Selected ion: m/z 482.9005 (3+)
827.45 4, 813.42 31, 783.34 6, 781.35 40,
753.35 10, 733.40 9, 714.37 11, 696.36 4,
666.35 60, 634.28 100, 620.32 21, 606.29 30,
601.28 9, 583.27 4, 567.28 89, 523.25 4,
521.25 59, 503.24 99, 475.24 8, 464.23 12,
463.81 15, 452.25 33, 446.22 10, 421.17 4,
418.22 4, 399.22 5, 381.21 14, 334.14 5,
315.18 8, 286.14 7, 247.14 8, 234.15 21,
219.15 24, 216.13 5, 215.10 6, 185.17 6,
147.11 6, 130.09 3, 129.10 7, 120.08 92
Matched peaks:
y1: 147.11
y2: 234.15
y3: 381.21
y4: 452.25
y5: 567.28
y6: 666.35
y7: 813.42
b3: 315.18
b4: 446.22
b5: 503.24
b6: 634.28
b7: 781.35
y1-H2O: 129.10
y1-NH3: 130.09
y2-H2O: 216.13
a4: 418.22
a5: 475.24
a6: 606.29
a7: 753.35
VD internal: 215.10
FV-CO internal: 219.15
FV internal: 247.14
VDA internal: 286.14
DAF internal: 334.14
DAFS internal: 421.17
imm. F: 120.08
ID: RSAMGMFVDAFSK (confidence 0.99)
Molecular formula: C63H99N17O18S2
Calculated monoisotopic mass: 1445.6795 Da
Bonds covered: 10 of 12
Source protein: Exocyst complex component 8 (EXOC8, Q8IYI6)
Location: 494-506
Observed mass: 1445.680 Da
Order not shown by the fragments: R1-A3

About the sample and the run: The sample was sourced from Homo sapiens. Fragmented by HCD.